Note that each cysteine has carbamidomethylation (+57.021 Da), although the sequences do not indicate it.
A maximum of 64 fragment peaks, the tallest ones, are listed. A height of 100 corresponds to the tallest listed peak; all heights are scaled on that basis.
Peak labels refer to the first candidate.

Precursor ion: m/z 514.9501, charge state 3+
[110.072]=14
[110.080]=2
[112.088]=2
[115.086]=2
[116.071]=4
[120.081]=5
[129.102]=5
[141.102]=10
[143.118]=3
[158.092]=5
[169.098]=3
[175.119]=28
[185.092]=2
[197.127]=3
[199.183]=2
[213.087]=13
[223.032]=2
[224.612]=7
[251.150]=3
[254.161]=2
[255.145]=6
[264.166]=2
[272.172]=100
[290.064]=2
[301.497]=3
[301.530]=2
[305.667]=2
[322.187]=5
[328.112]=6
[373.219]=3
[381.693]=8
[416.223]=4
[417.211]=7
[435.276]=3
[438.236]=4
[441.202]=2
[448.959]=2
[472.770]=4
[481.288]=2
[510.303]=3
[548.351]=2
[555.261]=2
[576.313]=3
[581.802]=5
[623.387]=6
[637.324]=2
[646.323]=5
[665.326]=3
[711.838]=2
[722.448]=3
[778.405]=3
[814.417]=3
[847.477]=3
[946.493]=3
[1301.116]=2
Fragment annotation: 175.12 y1 +R, 272.17 y2 +P, 847.48 y7, 169.10 b2 +AP, 417.21 b8^2, 946.49 b9 +L, 158.09 y1-NH3, 254.16 y2-H2O, 255.15 y2-NH3, 141.10 a2, 185.09 int. PD-CO, 213.09 int. PD, 251.15 int. HL, 322.19 int. LAH, 328.11 int. PDD, 110.07 Imm-H, 112.09 Imm-R-NH3
Rank 1: APDDLLAHLLPDPR
Confidence in the match: 90%
Alternative assignments: none in contention
Modified residues: none
Formula: C69H111N19O21
Monoisotopic mass: 1541.8202 Da
Error: +5.4 ppm
Matched intensity: 63%
Neutral mass: 1541.828 Da

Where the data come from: The sample material stems from Streptomyces peucetius subsp. caesius. Proteolytic enzyme: trypsin. Spectra were acquired by HCD fragmentation; the instrument was Q Exactive HF.